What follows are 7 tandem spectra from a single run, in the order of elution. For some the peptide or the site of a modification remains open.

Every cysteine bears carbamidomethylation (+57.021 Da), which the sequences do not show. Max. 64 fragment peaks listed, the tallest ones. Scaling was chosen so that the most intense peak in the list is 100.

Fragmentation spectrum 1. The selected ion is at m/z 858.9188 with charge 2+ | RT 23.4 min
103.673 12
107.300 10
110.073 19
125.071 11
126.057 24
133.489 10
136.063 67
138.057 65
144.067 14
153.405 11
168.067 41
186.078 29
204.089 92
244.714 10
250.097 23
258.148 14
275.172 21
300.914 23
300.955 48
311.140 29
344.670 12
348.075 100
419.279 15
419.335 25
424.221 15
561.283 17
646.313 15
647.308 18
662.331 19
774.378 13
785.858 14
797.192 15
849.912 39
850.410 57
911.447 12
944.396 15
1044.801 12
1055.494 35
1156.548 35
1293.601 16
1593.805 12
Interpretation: VN[Ammonia-loss]NIHTSGHGGQQEQK (prob. 0.40); VNN[Ammonia-loss]IHTSGHGGQQEQK (prob. 0.35)
Observed mass: 1715.823 Da
Ions assigned (first sequence):
103.673 12 ?
107.300 10 ?
110.073 19 immonium H
125.071 11 ?
126.057 24 ?
133.489 10 ?
136.063 67 ?
138.057 65 ?
144.067 14 ?
153.405 11 ?
168.067 41 ?
186.078 29 ?
204.089 92 ?
244.714 10 ?
250.097 23 ?
258.148 14 y2-NH3
275.172 21 y2
300.914 23 ?
300.955 48 ?
311.140 29 b3
344.670 12 ?
348.075 100 ?
419.279 15 ?
419.335 25 ?
424.221 15 b4
561.283 17 b5
646.313 15 ?
647.308 18 y12^2
662.331 19 b6
774.378 13 y7
785.858 14 b15^2
797.192 15 ?
849.912 39 precursor-H2O^2
850.410 57 precursor-NH3^2
911.447 12 y8
944.396 15 ?
1044.801 12 ?
1055.494 35 y10
1156.548 35 y11
1293.601 16 y12
1593.805 12 ?

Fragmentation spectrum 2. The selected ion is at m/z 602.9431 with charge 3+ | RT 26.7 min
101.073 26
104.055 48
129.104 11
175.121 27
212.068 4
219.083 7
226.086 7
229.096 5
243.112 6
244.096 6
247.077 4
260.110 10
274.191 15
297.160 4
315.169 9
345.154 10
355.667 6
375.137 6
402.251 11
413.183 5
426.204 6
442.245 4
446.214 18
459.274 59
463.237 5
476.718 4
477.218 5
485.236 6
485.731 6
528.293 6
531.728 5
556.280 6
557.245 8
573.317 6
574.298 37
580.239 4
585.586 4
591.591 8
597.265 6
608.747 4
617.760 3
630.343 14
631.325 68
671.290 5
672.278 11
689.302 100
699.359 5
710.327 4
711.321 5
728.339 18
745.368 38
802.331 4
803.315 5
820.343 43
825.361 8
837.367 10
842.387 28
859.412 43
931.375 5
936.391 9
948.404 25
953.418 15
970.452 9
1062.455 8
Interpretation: KGEMQDMQNNGN[Deamidated]GQVR (prob. 0.90); KGEMQDMQNN[Deamidated]GNGQVR (prob. 0.05)
Formula: C69H115N25O28S2 | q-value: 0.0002 | Observed mass: 1805.807 Da
Ions assigned (first sequence):
101.073 26 immonium Q
104.055 48 immonium M
129.104 11 ?
175.121 27 y1
212.068 4 ?
219.083 7 DM-CO internal
226.086 7 ?
229.096 5 NN internal
243.112 6 QN internal
244.096 6 QD internal
247.077 4 DM internal
260.110 10 MQ internal
274.191 15 y2
297.160 4 b3-H2O
315.169 9 b3
345.154 10 b6^2
355.667 6 ?
375.137 6 MQD internal
402.251 11 y3
413.183 5 ?
426.204 6 ?
442.245 4 y4-NH3
446.214 18 b4
459.274 59 y4
463.237 5 ?
476.718 4 ?
477.218 5 ?
485.236 6 ?
485.731 6 y9-NH3^2
528.293 6 ?
531.728 5 b9^2
556.280 6 ?
557.245 8 b5-NH3
573.317 6 ?
574.298 37 y5
580.239 4 b10-NH3^2
585.586 4 ?
591.591 8 ?
597.265 6 precursor-NH3^3
608.747 4 b11-NH3^2
617.760 3 ?
630.343 14 ?
631.325 68 y6
671.290 5 b6-H2O
672.278 11 b6-NH3
689.302 100 b6
699.359 5 ?
710.327 4 ?
711.321 5 ?
728.339 18 y7-NH3
745.368 38 y7
802.331 4 b7-H2O
803.315 5 b7-NH3
820.343 43 b7
825.361 8 ?
837.367 10 ?
842.387 28 y8-NH3
859.412 43 y8
931.375 5 b8-NH3
936.391 9 ?
948.404 25 b8
953.418 15 ?
970.452 9 y9-NH3
1062.455 8 b9

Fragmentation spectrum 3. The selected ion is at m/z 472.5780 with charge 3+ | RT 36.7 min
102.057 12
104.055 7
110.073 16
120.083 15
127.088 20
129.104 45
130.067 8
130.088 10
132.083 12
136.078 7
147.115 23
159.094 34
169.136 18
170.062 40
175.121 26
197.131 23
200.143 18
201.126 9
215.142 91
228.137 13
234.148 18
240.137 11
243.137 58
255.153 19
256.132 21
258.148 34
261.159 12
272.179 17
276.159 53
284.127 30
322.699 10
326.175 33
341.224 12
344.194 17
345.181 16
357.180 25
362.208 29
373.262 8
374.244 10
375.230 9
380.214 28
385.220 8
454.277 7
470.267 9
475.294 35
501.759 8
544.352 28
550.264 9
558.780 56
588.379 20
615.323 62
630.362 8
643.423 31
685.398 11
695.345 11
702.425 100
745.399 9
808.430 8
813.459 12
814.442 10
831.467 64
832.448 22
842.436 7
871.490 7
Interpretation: WLNQDDRDVVR (prob. 0.99)
Formula: C60H94N20O20 | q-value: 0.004 | Observed mass: 1414.712 Da
Ions assigned:
102.057 12 ?
104.055 7 ?
110.073 16 ?
120.083 15 ?
127.088 20 ?
129.104 45 ?
130.067 8 ?
130.088 10 ?
132.083 12 ?
136.078 7 ?
147.115 23 ?
159.094 34 immonium W
169.136 18 ?
170.062 40 ?
175.121 26 y1
197.131 23 ?
200.143 18 ?
201.126 9 ?
215.142 91 ?
228.137 13 ?
234.148 18 ?
240.137 11 ?
243.137 58 ?
255.153 19 ?
256.132 21 ?
258.148 34 ?
261.159 12 ?
272.179 17 a2
276.159 53 ?
284.127 30 ?
322.699 10 y5^2
326.175 33 ?
341.224 12 ?
344.194 17 ?
345.181 16 ?
357.180 25 ?
362.208 29 ?
373.262 8 y3
374.244 10 ?
375.230 9 ?
380.214 28 y6^2
385.220 8 ?
454.277 7 ?
470.267 9 ?
475.294 35 ?
501.759 8 y8^2
544.352 28 ?
550.264 9 y9-NH3^2
558.780 56 y9^2
588.379 20 ?
615.323 62 y10^2
630.362 8 ?
643.423 31 ?
685.398 11 ?
695.345 11 ?
702.425 100 ?
745.399 9 ?
808.430 8 ?
813.459 12 ?
814.442 10 ?
831.467 64 ?
832.448 22 ?
842.436 7 ?
871.490 7 ?

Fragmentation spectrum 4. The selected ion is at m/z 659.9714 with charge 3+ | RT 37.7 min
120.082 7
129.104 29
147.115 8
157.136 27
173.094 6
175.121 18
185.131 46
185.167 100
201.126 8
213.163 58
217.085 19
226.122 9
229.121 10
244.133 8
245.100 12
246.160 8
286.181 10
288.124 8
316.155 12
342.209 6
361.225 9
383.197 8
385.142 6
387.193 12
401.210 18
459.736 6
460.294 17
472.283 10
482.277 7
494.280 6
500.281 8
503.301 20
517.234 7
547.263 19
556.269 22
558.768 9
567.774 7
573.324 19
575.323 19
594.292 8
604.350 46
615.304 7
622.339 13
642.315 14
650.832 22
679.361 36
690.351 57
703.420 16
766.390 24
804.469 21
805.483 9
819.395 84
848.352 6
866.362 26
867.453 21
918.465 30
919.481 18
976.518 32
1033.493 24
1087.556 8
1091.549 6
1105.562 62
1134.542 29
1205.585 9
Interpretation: DKTGDFSDPM[Oxidation]TSGGATFAR as its M+1 isotope (prob. 0.98)
Formula: C82H125N23O32S | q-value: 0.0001 | Observed mass: 1976.892 Da (M+1 peak)
Ions assigned:
120.082 7 immonium F
129.104 29 ?
147.115 8 ?
157.136 27 ?
173.094 6 b3^2
175.121 18 y1
185.131 46 ?
185.167 100 ?
201.126 8 ?
213.163 58 ?
217.085 19 ?
226.122 9 b2-H2O
229.121 10 ?
244.133 8 b2
245.100 12 ?
246.160 8 y2
286.181 10 ?
288.124 8 ?
316.155 12 ?
342.209 6 ?
361.225 9 ?
383.197 8 ?
385.142 6 ?
387.193 12 ?
401.210 18 ?
459.736 6 ?
460.294 17 ?
472.283 10 ?
482.277 7 ?
494.280 6 y4
500.281 8 ?
503.301 20 ?
517.234 7 b5
547.263 19 y11-H2O^2
556.269 22 y11^2
558.768 9 ?
567.774 7 ?
573.324 19 ?
575.323 19 ?
594.292 8 ?
604.350 46 ?
615.304 7 ?
622.339 13 y6
642.315 14 ?
650.832 22 ?
679.361 36 y7
690.351 57 ?
703.420 16 ?
766.390 24 y8
804.469 21 ?
805.483 9 ?
819.395 84 ?
848.352 6 b8-H2O
866.362 26 b8
867.453 21 ?
918.465 30 ?
919.481 18 ?
976.518 32 ?
1033.493 24 ?
1087.556 8 ?
1091.549 6 ?
1105.562 62 ?
1134.542 29 ?
1205.585 9 ?

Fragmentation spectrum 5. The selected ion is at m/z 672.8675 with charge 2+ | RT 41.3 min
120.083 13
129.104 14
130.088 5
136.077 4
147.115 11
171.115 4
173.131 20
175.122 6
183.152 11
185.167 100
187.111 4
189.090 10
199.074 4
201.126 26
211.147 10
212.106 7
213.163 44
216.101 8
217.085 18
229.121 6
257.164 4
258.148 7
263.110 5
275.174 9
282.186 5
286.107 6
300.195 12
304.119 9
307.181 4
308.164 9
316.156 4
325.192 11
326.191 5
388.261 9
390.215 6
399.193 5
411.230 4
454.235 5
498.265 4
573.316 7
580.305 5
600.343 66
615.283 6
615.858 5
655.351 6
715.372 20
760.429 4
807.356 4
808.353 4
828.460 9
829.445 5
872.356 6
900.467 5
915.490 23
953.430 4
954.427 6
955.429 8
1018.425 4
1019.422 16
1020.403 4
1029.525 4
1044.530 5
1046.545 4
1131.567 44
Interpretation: LVSESIDPDIQK as its M+1 isotope (prob. 0.99)
Formula: C58H98N14O22 | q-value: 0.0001 | Observed mass: 1343.720 Da (M+1 peak)
Ions assigned:
120.083 13 ?
129.104 14 y1-H2O
130.088 5 y1-NH3
136.077 4 ?
147.115 11 y1
171.115 4 ?
173.131 20 SI-CO internal
175.122 6 ?
183.152 11 ?
185.167 100 a2
187.111 4 VS internal
189.090 10 SE-CO internal
199.074 4 SE-H2O internal
201.126 26 SI internal
211.147 10 ?
212.106 7 ?
213.163 44 b2
216.101 8 ?
217.085 18 SE internal
229.121 6 ID internal
257.164 4 y2-H2O
258.148 7 y2-NH3
263.110 5 ?
275.174 9 y2
282.186 5 b3-H2O
286.107 6 SES-H2O internal
300.195 12 b3
304.119 9 SES internal
307.181 4 ?
308.164 9 ?
316.156 4 VSE internal
325.192 11 ?
326.191 5 ?
388.261 9 y3
390.215 6 ?
399.193 5 ?
411.230 4 b4-H2O
454.235 5 PDIQ internal
498.265 4 b5-H2O
573.316 7 ?
580.305 5 ?
600.343 66 y5
615.283 6 ?
615.858 5 ?
655.351 6 ?
715.372 20 y6
760.429 4 ?
807.356 4 ?
808.353 4 ?
828.460 9 y7
829.445 5 ?
872.356 6 ?
900.467 5 ?
915.490 23 y8
953.430 4 ?
954.427 6 ?
955.429 8 ?
1018.425 4 ?
1019.422 16 ?
1020.403 4 ?
1029.525 4 ?
1044.530 5 y9
1046.545 4 ?
1131.567 44 y10

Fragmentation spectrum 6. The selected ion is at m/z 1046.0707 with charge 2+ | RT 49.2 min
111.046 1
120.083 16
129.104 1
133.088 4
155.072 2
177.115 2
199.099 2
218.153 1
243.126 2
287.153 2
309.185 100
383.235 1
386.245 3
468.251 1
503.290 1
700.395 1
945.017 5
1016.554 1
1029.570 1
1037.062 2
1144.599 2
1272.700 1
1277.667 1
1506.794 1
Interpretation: TTPSVVSFKN[Deamidated]GEIQVGEVAK (prob. 0.90)
Formula: C92H151N23O32 | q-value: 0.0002 | Observed mass: 2090.127 Da
Ions assigned:
111.046 1 ?
120.083 16 immonium F
129.104 1 y1-H2O
133.088 4 ?
155.072 2 ?
177.115 2 ?
199.099 2 ?
218.153 1 y2
243.126 2 ?
287.153 2 ?
309.185 100 ?
383.235 1 PSVV internal
386.245 3 ?
468.251 1 b5-H2O
503.290 1 y5
700.395 1 ?
945.017 5 y18^2
1016.554 1 ?
1029.570 1 y10
1037.062 2 precursor-H2O^2
1144.599 2 y11
1272.700 1 y12
1277.667 1 ?
1506.794 1 y14

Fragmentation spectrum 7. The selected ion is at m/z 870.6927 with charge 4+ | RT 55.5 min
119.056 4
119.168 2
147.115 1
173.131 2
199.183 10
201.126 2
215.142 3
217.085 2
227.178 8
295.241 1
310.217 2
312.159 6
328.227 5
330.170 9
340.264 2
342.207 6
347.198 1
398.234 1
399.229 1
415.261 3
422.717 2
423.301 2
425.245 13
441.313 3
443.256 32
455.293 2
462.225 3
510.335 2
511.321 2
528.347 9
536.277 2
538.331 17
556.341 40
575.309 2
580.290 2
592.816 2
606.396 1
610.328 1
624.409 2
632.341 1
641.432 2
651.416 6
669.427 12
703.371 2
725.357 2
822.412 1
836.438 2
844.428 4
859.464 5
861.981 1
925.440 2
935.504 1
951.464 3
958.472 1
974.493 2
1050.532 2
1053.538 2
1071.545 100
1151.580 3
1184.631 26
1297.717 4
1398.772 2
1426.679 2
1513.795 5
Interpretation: THQLENIVIDPVMVCKGEDEVLNPDSADALR as its M+2 isotope (prob. 0.60)
Observed mass: 3478.742 Da (M+2 peak)
Ions assigned:
119.056 4 ?
119.168 2 ?
147.115 1 ?
173.131 2 ?
199.183 10 ?
201.126 2 ?
215.142 3 ?
217.085 2 ?
227.178 8 ?
295.241 1 ?
310.217 2 ?
312.159 6 DPV internal
328.227 5 ?
330.170 9 ?
340.264 2 ?
342.207 6 EVL internal
347.198 1 ?
398.234 1 ?
399.229 1 ?
415.261 3 ?
422.717 2 y8^2
423.301 2 ?
425.245 13 VIDP internal
441.313 3 ?
443.256 32 ?
455.293 2 ?
462.225 3 ?
510.335 2 ?
511.321 2 ?
528.347 9 ?
536.277 2 y10^2
538.331 17 ?
556.341 40 ?
575.309 2 ?
580.290 2 ?
592.816 2 ?
606.396 1 ?
610.328 1 ?
624.409 2 ?
632.341 1 y6
641.432 2 ?
651.416 6 ?
669.427 12 ?
703.371 2 ?
725.357 2 ?
822.412 1 ?
836.438 2 b7
844.428 4 y8
859.464 5 ?
861.981 1 ?
925.440 2 ?
935.504 1 b8
951.464 3 ?
958.472 1 y9
974.493 2 ?
1050.532 2 ?
1053.538 2 y10-H2O
1071.545 100 y10
1151.580 3 ?
1184.631 26 ?
1297.717 4 ?
1398.772 2 ?
1426.679 2 ?
1513.795 5 ?

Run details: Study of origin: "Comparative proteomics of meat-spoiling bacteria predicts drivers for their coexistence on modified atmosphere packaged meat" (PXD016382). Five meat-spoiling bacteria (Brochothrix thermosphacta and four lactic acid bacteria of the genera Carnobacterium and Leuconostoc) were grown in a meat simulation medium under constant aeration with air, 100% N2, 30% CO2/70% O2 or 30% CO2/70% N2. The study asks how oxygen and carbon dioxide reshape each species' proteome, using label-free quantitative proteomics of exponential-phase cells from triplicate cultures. Cells lysed in 8 M urea by bead beating, reduced (DTT), alkylated (chloroacetamide), trypsin digested, desalted; nanoLC C18 50 min gradient on Q Exactive HF-X, DDA, HCD, positive mode, label-free quantification. The sample: material: bacterial cells; medium: meat simulation medium; time: exponential growth phase. Digestion was done with trypsin. The instrument was Q Exactive HF-X, and the fragmentation method was HCD.